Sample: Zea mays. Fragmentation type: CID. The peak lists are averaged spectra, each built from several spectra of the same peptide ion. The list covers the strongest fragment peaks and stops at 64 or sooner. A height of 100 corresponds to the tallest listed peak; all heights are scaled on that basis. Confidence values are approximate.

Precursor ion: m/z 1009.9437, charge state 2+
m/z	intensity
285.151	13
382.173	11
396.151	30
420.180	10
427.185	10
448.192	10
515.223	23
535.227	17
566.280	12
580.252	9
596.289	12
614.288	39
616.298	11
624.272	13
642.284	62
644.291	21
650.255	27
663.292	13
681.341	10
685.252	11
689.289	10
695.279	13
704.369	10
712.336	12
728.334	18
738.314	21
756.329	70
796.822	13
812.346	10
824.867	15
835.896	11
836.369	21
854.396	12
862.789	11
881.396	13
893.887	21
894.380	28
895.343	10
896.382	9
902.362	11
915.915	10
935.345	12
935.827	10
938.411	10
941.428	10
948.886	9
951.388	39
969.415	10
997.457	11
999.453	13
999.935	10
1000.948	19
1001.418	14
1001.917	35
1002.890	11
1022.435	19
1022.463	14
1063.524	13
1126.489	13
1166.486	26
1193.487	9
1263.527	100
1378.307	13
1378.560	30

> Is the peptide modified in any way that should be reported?
Yes. Mods: deamidation on N16.

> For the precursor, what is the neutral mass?
That works out to 2017.873 Da: (m/z − 1.00728) × 2.

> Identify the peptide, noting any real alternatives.
- TMYFVNPSGAGPFDSN[Deamidated]GEK (high)

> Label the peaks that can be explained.
ion	m/z
y13	1263.527
b6	756.329
b5	642.284
a5	614.288
y9	951.388
b3	396.151
y8	894.380
y6	650.255
y12	1166.486
b6-H2O	738.314
b7-NH3	836.369
y17^2	893.887
y10	1022.435
a6	728.334
y5	535.227
prec-NH3^2	1001.418
b5-H2O	624.272
y16^2	812.346
y4	448.192
y14^2	689.289

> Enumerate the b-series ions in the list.
b3, b5 and b6.

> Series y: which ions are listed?
y4, y5, y6, y8, y9, y10, y12, y13, y14, y16 and y17.